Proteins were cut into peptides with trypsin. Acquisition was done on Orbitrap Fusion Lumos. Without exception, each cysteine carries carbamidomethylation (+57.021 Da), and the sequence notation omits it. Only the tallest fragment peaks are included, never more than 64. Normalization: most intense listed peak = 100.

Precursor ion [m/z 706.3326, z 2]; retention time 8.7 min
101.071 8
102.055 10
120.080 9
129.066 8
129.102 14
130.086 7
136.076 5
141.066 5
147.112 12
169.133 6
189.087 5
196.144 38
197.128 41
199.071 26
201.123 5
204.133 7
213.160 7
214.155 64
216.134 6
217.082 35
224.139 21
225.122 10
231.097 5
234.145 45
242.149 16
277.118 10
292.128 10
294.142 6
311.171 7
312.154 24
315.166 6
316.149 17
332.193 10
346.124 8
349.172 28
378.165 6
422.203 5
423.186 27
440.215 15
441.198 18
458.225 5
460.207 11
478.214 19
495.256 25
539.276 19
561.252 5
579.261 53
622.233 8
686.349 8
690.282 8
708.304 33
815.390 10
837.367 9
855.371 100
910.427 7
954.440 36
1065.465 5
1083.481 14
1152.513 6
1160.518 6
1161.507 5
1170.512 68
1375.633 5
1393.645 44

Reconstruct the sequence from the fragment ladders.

The 2+ precursor at m/z 706.3326 corresponds to a neutral mass of 1410.651 Da.

y series, read from the C-terminus, starting from water plus a proton (19.018):
y1 147.112: +128.094 = K
y2 234.145: +87.033 = S
y3 349.172: +115.027 = D
y4 478.214: +129.042 = E
y5 579.261: +101.047 = T
y6 708.304: +129.043 = E
y7 855.371: +147.067 = F
y8 954.440: +99.069 = V
y9 1083.481: +129.041 = E
y10 1170.512: +87.031 = S
Remainder from the last y ion to MH+: 241.15 = a mass that would fit L/I + Q

Reading the b ions from the N-terminus, with a proton (1.007) as the start:
b2 242.149: +241.142 = a mass that would fit L/I + Q
b4 458.225: +216.076 = a mass that would fit D + T, or E + S

Putting the steps together: [241.142]SEVFETEDSK. This is not a full sequence.

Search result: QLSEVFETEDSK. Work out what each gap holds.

241.142: QL, 241.143 by calculation
Whole peptide: calculated 1410.651 Da, measured 1410.651.

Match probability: 0.99
Fragment ions:
101.071 a1
102.055 imm(E)
120.080 imm(F)
129.102 y1-H2O
130.086 y1-NH3
147.112 y1
189.087 internal SE-CO
199.071 internal SE-H2O
201.123 internal LS
214.155 a2
216.134 y2-H2O
217.082 internal SE
224.139 b2-H2O
225.122 b2-NH3
231.097 internal ET
234.145 y2
242.149 b2
277.118 internal FE
311.171 b3-H2O
312.154 b3-NH3
316.149 internal SEV
346.124 internal TED
349.172 y3
378.165 internal FET
440.215 b4-H2O
441.198 b4-NH3
458.225 b4
460.207 y4-H2O
478.214 y4
539.276 b5-H2O
561.252 y5-H2O
579.261 y5
686.349 b6-H2O
708.304 y6
815.390 b7-H2O
837.367 y7-H2O
855.371 y7
954.440 y8
1065.465 y9-H2O
1083.481 y9
1152.513 y10-H2O
1160.518 b10-H2O
1170.512 y10